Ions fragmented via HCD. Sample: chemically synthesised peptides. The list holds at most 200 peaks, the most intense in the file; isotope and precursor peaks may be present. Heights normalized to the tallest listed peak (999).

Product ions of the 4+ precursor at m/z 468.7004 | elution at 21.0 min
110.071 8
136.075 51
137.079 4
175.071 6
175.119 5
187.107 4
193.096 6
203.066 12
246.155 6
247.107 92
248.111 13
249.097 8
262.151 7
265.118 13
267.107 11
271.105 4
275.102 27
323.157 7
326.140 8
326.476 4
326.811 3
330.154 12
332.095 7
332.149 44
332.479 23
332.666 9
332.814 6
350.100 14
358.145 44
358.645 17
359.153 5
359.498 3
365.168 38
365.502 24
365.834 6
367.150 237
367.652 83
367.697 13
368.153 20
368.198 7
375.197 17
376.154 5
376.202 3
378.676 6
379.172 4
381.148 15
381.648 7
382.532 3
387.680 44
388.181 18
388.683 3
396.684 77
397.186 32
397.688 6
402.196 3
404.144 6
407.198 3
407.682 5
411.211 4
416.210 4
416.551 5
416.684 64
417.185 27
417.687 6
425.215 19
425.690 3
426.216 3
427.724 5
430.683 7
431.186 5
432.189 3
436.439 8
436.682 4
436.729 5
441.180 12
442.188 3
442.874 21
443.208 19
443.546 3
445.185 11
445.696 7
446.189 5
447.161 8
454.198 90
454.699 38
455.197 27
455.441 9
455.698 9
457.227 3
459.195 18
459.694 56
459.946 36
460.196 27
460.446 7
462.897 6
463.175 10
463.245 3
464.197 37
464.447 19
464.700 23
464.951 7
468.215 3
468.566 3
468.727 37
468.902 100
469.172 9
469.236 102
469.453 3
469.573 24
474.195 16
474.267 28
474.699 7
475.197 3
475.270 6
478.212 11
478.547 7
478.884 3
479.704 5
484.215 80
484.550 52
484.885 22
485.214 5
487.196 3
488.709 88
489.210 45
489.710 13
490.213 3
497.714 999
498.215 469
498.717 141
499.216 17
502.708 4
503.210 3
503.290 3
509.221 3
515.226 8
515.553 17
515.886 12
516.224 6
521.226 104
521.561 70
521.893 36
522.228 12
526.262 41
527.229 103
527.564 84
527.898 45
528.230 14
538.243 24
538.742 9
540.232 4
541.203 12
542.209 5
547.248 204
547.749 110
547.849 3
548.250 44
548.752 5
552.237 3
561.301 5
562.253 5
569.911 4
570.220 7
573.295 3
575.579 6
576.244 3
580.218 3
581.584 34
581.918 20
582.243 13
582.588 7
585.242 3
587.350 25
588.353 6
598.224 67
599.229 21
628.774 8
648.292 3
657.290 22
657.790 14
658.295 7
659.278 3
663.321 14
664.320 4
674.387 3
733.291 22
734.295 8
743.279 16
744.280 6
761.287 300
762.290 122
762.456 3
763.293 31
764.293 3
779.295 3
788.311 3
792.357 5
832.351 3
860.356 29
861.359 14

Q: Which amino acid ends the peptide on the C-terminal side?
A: Arginine, written R.

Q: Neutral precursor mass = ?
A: 1870.772 Da [(m/z − 1.00728) × 4].

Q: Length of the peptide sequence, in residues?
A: Peptide length = 15 residues.

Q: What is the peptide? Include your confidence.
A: EYEHGYVSDEHTYSR
Reliability: 0.99
Runners-up: n/a

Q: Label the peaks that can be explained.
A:
mz,ion
110.071,imm. H
136.075,imm. Y
137.079,imm. Y M+1
175.071,int(SD-CO)
175.119,y1
187.107,int(VS)
203.066,int(SD)
249.097,int(EH-H2O)
262.151,y2
265.118,a2
267.107,int(EH)
271.105,b4-H2O^2
275.102,b2-H2O
323.157,y5-H2O^2
365.168,y9^3
365.502,y9^3 M+1
365.834,y9^3 M+2
368.153,int(EHT)
381.148,b6-H2O^2
381.648,b6-H2O^2 M+1
387.680,y6-H2O^2
388.181,y6-H2O^2 M+1
388.683,y6-H2O^2 M+2
396.684,y6^2
397.186,y6^2 M+1
397.688,y6^2 M+2
404.144,b3-H2O
425.215,y3
426.216,y3 M+1
430.683,b7-H2O^2
431.186,b7-H2O^2 M+1
436.439,y14^4
454.198,y7^2
454.699,y7^2 M+1
455.197,y7^2 M+2
455.698,y7^2 M+3
464.197,prec-H2O^4
464.447,prec-NH3^4
464.700,prec-NH3^4 M+1
464.951,prec-NH3^4 M+2
474.195,b8-H2O^2
474.699,b8-H2O^2 M+1
475.197,b8-H2O^2 M+2
484.215,y12^3
484.550,y12^3 M+1
484.885,y12^3 M+2
487.196,int(YEHG)
488.709,y8-H2O^2
489.210,int(HTYS)
490.213,int(HTYS) M+1
497.714,y8^2
498.215,y8^2 M+1
498.717,y8^2 M+2
499.216,y8^2 M+3
526.262,y4
527.229,y13^3
527.564,y13^3 M+1
527.898,y13^3 M+2
528.230,y13^3 M+3
538.243,y9-H2O^2
538.742,y9-H2O^2 M+1
541.203,b4-H2O
542.209,b4-H2O M+1
547.248,y9^2
547.749,y9^2 M+1
548.250,y9^2 M+2
548.752,y9^2 M+3
581.584,y14^3
581.918,y14^3 M+1
598.224,b5-H2O
599.229,b5-H2O M+1
628.774,y10^2
657.290,y11^2
657.790,y11^2 M+1
658.295,y11^2 M+2
663.321,y5
664.320,y5 M+1
761.287,b6-H2O
762.290,b6-H2O M+1
763.293,b6-H2O M+2
764.293,b6-H2O M+3
779.295,b6
792.357,y6
860.356,b7-H2O
861.359,b7-H2O M+1